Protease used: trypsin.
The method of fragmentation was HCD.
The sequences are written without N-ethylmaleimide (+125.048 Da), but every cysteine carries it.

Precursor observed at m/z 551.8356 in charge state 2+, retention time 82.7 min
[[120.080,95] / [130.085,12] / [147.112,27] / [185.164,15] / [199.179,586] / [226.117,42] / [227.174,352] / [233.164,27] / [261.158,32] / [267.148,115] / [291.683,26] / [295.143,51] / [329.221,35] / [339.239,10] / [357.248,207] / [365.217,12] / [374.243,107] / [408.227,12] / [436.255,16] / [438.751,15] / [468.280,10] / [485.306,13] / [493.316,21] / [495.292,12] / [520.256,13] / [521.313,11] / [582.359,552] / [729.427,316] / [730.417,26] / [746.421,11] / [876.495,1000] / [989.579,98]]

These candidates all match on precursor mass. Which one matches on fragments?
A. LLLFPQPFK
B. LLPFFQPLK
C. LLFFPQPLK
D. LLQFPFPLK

Candidate C, LLFFPQPLK.

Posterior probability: 99%
Fragment matches: y7 (876.495); a2 (199.179); y5 (582.359); b2 (227.174); y6 (729.427); y3 (357.248); int(FF-CO) (267.148); b3 (374.243); y8 (989.579); F immonium (120.080); int(FF) (295.143); int(PQ) (226.117); int(LF) (261.158); int(LF-CO) (233.164); y1 (147.112); y5++ (291.683); a4 (493.316); int(PQPL) (436.255); y7++ (438.751); int(FFPQ) (520.256); y4 (485.306); y6++ (365.217); int(LFF) (408.227); y1-NH3 (130.085); y8++ (495.292); b6 (746.421); b4 (521.313); y4-NH3 (468.280); y3-H2O (339.239)